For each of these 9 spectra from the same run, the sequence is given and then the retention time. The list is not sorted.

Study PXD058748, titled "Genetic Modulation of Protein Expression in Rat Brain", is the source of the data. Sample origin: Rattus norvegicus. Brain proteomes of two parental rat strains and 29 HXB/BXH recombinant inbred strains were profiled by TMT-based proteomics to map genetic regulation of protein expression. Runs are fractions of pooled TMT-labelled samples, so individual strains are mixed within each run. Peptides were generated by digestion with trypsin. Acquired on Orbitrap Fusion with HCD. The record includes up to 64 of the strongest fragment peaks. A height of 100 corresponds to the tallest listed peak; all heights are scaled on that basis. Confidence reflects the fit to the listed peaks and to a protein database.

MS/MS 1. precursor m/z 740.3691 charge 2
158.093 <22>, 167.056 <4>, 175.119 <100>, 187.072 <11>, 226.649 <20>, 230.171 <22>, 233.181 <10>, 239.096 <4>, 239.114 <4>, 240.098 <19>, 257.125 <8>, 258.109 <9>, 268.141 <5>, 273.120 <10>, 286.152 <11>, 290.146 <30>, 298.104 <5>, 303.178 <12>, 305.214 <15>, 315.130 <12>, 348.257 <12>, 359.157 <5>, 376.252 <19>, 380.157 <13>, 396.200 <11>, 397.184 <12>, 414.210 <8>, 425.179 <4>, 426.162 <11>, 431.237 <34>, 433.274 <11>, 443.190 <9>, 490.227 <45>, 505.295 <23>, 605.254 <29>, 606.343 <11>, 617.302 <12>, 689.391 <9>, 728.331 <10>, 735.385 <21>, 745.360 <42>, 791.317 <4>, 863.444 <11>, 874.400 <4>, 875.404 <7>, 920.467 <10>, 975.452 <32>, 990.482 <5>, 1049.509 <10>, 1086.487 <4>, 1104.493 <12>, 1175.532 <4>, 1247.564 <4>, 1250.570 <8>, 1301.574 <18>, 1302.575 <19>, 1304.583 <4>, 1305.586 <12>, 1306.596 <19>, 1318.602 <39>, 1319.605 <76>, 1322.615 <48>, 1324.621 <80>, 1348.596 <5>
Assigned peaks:
175.119: y1
303.178: y2
431.237: y3
617.302: y5
745.360: y6
874.400: y7
975.452: y8
1104.493: y9
376.252: b1
505.295: b2
606.343: b3
735.385: b4
863.444: b5
920.467: b6
1049.509: b7
158.093: y1-NH3
286.152: y2-NH3
414.210: y3-NH3
728.331: y6-NH3
1086.487: y9-H2O
348.257: a1
315.130: internal-EQG
359.157: internal-TEQ
443.190: internal-QGEQ
305.214: intact tag
Matches:
1. [TMTpro]-AETEQGEQQR - 0.90
Eluted at 16.9 min

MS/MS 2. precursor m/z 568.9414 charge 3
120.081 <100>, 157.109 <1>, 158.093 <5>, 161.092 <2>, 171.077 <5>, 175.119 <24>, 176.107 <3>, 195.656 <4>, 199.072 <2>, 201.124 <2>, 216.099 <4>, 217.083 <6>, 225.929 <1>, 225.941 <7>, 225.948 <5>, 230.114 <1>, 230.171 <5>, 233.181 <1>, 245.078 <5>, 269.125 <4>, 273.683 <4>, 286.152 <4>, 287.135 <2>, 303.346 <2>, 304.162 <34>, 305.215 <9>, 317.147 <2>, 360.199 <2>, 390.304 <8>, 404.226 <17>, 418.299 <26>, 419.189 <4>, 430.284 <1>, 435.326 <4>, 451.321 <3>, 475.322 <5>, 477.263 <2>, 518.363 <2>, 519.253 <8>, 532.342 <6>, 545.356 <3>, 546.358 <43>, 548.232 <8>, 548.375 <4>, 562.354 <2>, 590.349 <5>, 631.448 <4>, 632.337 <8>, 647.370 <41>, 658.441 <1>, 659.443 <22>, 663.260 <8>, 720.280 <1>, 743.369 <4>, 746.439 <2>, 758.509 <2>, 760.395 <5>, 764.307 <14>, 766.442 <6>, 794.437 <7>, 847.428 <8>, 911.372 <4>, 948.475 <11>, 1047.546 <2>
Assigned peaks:
175.119: y1
304.162: y2
419.189: y3
548.232: y4
663.260: y5
764.307: y6
911.372: y7
418.299: b1
475.322: b2
532.342: b3
647.370: b4
794.437: b5
157.109: y1-H2O
158.093: y1-NH3
286.152: y2-H2O
287.135: y2-NH3
390.304: a1
766.442: a5
199.072: internal-TD-H2O
217.083: internal-TD
245.078: internal-DE
120.081: immonium F
305.215: intact tag
Matches:
1. [TMTpro]-LGGDFFTDEDER - 0.99
Eluted at 100.7 min

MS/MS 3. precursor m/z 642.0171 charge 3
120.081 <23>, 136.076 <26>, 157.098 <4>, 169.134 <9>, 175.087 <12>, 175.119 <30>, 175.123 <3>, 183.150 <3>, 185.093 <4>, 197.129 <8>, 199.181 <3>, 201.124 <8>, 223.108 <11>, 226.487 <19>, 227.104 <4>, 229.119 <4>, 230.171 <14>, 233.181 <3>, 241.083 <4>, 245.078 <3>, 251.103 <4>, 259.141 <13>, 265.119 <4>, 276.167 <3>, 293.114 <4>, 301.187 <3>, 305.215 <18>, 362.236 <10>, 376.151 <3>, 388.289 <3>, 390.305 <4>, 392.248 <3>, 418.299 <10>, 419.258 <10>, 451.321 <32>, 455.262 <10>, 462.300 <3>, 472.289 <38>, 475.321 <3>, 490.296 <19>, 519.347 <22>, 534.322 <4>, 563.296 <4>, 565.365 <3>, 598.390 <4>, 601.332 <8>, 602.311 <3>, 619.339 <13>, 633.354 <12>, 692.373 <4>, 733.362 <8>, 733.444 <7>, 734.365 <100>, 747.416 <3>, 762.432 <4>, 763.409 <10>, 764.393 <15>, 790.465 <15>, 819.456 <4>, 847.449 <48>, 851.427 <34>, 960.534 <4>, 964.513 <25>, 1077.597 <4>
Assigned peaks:
175.119: y1
276.167: y2
472.289: y4
601.332: y5
764.393: y6
851.427: y7
964.513: y8
1077.597: y9
362.236: b1
490.296: b2
619.339: b3
734.365: b4
847.449: b5
960.534: b6
259.141: y2-NH3
455.262: y4-NH3
602.311: b3-NH3
462.300: a2
819.456: a5
169.134: internal-PV-CO
197.129: internal-PV
201.124: internal-LS
223.108: internal-SY-CO
227.104: internal-EP
229.119: internal-DL
245.078: internal-ED
251.103: internal-SY
265.119: internal-YE-CO
293.114: internal-YE
136.076: immonium Y
305.215: intact tag
Matches:
1. [TMTpro]-GQEDLILSYEPVTR - 0.99
Eluted at 102.1 min

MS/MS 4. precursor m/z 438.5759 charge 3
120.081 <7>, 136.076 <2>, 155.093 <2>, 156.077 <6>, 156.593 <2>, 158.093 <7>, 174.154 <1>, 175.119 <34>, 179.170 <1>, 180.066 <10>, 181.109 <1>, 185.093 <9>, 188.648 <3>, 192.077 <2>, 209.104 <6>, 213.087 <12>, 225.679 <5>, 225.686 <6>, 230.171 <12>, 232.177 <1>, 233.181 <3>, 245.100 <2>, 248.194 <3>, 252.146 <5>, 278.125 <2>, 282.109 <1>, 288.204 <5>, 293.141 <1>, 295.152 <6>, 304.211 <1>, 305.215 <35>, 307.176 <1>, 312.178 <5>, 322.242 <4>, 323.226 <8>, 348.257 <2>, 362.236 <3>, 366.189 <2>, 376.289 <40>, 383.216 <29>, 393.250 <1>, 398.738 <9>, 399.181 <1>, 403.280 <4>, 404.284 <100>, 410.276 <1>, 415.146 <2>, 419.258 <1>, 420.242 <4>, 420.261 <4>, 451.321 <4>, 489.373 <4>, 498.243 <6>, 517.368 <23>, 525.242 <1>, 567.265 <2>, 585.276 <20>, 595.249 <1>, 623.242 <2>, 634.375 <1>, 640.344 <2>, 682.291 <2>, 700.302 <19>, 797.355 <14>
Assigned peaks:
175.119: y1
312.178: y2
156.593: y2 2+
383.216: y3
498.243: y4
585.276: y5
293.141: y5 2+
700.302: y6
797.355: y7
399.181: y7 2+
404.284: b1
517.368: b2
158.093: y1-NH3
295.152: y2-NH3
366.189: y3-NH3
567.265: y5-H2O
682.291: y6-H2O
376.289: a1
489.373: a2
181.109: internal-AH-CO
185.093: internal-PD-CO
209.104: internal-AH
213.087: internal-PD
415.146: internal-PDSD
623.242: internal-PDSDAH
305.215: intact tag
Matches:
1. [TMTpro]-VIPDSDAHR - 0.99
Eluted at 45.0 min

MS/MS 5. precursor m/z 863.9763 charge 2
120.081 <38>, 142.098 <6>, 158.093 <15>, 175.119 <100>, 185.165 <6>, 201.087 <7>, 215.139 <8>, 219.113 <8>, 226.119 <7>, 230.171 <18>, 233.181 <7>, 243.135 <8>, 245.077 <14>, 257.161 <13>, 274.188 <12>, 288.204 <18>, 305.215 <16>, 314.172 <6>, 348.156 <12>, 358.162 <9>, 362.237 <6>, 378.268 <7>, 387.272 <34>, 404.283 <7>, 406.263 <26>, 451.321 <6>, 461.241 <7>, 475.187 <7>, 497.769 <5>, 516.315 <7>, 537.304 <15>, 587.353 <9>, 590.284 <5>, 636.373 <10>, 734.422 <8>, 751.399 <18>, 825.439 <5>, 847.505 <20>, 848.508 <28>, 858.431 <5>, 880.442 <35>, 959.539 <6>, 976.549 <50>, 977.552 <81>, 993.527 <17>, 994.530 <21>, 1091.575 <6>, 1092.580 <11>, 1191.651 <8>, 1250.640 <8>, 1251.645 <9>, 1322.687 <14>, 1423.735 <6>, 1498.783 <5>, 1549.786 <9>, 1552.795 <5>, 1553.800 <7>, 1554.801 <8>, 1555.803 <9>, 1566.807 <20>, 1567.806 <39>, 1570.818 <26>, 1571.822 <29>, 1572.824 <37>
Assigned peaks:
175.119: y1
274.188: y2
387.272: y3
516.315: y4
587.353: y5
734.422: y6
847.505: y7
976.549: y8
1091.575: y9
406.263: b1
537.304: b2
636.373: b3
751.399: b4
880.442: b5
993.527: b6
158.093: y1-NH3
257.161: y2-NH3
378.268: a1
201.087: internal-AE
215.139: internal-EL-CO
219.113: internal-FA
243.135: internal-EL
245.077: internal-DE
314.172: internal-AEI
348.156: internal-FAE
358.162: internal-DEL
461.241: internal-ELFA
475.187: internal-MVDE
120.081: immonium F
305.215: intact tag
994.530: b6 iso1
Matches:
1. [TMTpro]-TMVDELFAEIVR - 0.99
Eluted at 115.5 min

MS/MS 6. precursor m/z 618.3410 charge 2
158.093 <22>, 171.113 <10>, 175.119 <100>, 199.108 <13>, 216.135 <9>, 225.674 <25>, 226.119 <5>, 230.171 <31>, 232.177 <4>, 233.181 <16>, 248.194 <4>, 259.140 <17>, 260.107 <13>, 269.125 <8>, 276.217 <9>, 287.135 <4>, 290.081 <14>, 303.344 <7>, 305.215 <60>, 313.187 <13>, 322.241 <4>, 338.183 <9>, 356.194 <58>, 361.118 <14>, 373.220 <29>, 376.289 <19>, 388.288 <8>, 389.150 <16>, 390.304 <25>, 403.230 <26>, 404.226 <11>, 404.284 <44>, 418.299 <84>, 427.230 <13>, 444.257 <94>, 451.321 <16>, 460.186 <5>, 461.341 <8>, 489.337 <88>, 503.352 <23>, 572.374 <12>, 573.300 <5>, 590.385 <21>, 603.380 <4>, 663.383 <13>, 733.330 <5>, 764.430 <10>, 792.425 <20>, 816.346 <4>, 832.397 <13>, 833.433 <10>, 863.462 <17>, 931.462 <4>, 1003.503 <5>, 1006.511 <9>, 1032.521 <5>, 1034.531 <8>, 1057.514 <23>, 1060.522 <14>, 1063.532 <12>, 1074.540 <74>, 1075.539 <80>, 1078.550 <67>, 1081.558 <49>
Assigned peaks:
175.119: y1
373.220: y3
444.257: y4
573.300: y5
733.330: y6
832.397: y7
404.284: b1
503.352: b2
663.383: b3
792.425: b4
863.462: b5
158.093: y1-NH3
259.140: y2-NH3
356.194: y3-NH3
427.230: y4-NH3
376.289: a1
764.430: a4
361.118: internal-C[Carbamidomethyl]EA
389.150: internal-VC[Carbamidomethyl]E
460.186: internal-VC[Carbamidomethyl]EA
305.215: intact tag
Matches:
1. [TMTpro]-VVC[Carbamidomethyl]EAPTR - 0.99
Eluted at 49.9 min

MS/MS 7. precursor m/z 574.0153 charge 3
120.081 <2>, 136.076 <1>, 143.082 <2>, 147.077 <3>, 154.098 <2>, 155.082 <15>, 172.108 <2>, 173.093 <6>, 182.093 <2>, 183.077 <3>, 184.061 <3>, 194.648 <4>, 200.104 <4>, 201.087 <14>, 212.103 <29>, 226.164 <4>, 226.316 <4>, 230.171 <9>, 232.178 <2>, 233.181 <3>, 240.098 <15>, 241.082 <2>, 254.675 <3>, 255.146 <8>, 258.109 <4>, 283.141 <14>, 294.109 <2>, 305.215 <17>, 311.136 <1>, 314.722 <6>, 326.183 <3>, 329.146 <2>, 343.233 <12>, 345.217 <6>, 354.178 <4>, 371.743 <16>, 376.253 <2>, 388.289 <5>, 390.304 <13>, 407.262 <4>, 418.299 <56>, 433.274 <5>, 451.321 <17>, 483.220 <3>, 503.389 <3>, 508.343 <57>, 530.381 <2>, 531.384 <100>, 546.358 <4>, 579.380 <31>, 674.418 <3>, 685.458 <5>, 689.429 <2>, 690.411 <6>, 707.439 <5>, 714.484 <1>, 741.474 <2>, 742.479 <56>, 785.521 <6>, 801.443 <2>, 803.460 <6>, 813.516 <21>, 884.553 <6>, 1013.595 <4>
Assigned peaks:
451.321: y1
226.164: y1 2+
508.343: y2
254.675: y2 2+
579.380: y3
707.439: y4
418.299: b1
531.384: b2
685.458: b4
742.479: b5
813.516: b6
884.553: b7
1013.595: b8
689.429: y4-H2O
690.411: y4-NH3
390.304: a1
503.389: a2
714.484: a5
785.521: a6
143.082: internal-AA
155.082: internal-PG
172.108: internal-QA-CO
173.093: internal-AE-CO
183.077: internal-AE-H2O
200.104: internal-QA
201.087: internal-AE
212.103: internal-PGG
240.098: internal-EQ-H2O
258.109: internal-EQ
283.141: internal-PGGA
311.136: internal-AEQ-H2O
329.146: internal-AEQ
354.178: internal-PGGAA
483.220: internal-PGGAAE
305.215: intact tag
Matches:
1. [TMTpro]-ILPGGAAEQAGK[TMTpro] - 0.99
Eluted at 94.2 min

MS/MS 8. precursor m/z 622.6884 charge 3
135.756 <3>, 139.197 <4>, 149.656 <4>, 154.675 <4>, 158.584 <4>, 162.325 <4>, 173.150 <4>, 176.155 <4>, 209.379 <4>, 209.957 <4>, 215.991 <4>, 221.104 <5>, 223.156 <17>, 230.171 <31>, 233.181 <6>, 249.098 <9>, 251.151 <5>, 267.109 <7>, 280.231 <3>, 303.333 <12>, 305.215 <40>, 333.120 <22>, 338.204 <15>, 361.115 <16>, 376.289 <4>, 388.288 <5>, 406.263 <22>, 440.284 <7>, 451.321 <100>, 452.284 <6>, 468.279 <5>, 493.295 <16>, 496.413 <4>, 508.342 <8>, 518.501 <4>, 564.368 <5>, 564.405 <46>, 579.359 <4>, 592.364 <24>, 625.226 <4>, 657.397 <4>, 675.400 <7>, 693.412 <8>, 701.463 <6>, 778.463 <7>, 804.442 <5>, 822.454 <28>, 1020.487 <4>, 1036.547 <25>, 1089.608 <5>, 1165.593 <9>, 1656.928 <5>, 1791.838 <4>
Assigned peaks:
451.321: y1
564.405: y2
701.463: y3
406.263: b1
493.295: b2
592.364: b3
693.412: b4
822.454: b5
1036.547: b7
1165.593: b8
675.400: b4-H2O
804.442: b5-H2O
564.368: a3
223.156: internal-HI-CO
249.098: internal-EH-H2O
251.151: internal-HI
267.109: internal-EH
305.215: intact tag
Matches:
1. [TMTpro]-TSVTEVDEHIK[TMTpro] - 0.99
Eluted at 78.3 min

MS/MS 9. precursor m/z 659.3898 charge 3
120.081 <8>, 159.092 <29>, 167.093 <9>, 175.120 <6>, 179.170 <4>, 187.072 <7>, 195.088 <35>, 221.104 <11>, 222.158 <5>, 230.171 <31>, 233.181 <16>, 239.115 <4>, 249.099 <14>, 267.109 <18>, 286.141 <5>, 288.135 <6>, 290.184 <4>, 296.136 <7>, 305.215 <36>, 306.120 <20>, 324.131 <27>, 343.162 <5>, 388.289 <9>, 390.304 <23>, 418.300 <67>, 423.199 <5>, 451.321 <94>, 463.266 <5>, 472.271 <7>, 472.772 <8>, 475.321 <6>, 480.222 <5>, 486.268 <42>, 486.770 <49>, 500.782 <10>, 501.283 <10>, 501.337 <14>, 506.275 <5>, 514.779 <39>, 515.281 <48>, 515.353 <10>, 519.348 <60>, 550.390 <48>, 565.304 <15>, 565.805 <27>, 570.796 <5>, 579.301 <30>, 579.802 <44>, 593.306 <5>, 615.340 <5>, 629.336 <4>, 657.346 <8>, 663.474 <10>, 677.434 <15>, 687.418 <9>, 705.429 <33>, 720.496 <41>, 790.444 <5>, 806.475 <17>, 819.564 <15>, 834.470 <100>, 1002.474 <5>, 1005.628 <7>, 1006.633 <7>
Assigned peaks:
451.321: y1
550.390: y2
663.474: y3
720.496: y4
819.564: y5
1005.628: y7
418.300: b1
519.348: b2
705.429: b3
834.470: b4
486.268: b5 2+
514.779: b6 2+
579.301: b7 2+
657.346: b9 2+
501.337: b2-H2O
687.418: b3-H2O
390.304: a1
677.434: a3
806.475: a4
167.093: internal-HG-CO
187.072: internal-GE
195.088: internal-HG
239.115: internal-EH-CO
249.099: internal-EH-H2O
267.109: internal-EH
286.141: internal-GEV
288.135: internal-TW
306.120: internal-EHG-H2O
324.131: internal-EHG
343.162: internal-GEVG
423.199: internal-HGEV
159.092: immonium W
305.215: intact tag
486.770: b5 2+ iso1
515.281: b6 2+ iso1
1006.633: y7 iso1
Matches:
1. [TMTpro]-ITWEHGEVGLVK[TMTpro] - 0.99
Eluted at 100.4 min